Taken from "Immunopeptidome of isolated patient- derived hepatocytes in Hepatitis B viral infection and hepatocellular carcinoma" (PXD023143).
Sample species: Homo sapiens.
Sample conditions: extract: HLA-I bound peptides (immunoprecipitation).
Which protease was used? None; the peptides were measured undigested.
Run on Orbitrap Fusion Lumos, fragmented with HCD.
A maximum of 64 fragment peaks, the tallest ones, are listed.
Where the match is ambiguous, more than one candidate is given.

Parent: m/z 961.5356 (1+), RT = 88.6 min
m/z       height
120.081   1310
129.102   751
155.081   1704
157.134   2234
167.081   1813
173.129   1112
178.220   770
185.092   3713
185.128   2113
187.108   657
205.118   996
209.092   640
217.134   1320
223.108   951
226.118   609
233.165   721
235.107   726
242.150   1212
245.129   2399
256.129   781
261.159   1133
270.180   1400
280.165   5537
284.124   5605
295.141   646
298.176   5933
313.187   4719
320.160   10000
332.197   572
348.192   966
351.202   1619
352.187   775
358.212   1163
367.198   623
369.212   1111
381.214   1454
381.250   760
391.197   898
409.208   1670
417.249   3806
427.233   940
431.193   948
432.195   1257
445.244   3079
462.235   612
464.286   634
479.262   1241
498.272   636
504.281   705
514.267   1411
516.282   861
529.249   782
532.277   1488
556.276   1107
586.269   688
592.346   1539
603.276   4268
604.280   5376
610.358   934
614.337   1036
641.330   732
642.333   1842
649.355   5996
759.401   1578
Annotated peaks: 205.12 -> y2 +SV, 352.19 -> y3 +F, 649.36 -> y6 +PSI, 185.13 -> b2 +AL, 313.19 -> b3 +Q, 610.36 -> b6 +PSI, 187.11 -> y2-H2O, 759.40 -> y7-H2O, 479.26 -> b5-H2O, 592.35 -> b6-H2O, 157.13 -> a2, 280.17 -> internal-PSI-H2O, 298.18 -> internal-PSI, 348.19 -> internal-SIF, 445.24 -> internal-PSIF, 532.28 -> internal-PSIFS, 120.08 -> F immonium
Best match: ALQPSIFSV, secure, 99%
Elemental formula: C45H72N10O13 | Calculated monoisotopic mass: 960.5280 Da | Precursor error: +0.3 ppm | Intensity explained: 35% | Backbone bonds with an ion: 4 of 8 | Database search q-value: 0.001 | Protein's organism: Homo sapiens | Neutral mass: 960.528 Da | Order taken from the database: A1-L2, P4-I6, S8-V9
Probably mixed in: FPIPGEPGF (1+), giving 223.11 -> y2, 245.13 -> b2, 320.16 -> y3, 358.21 -> b3, 603.28 -> y6, 641.33 -> b6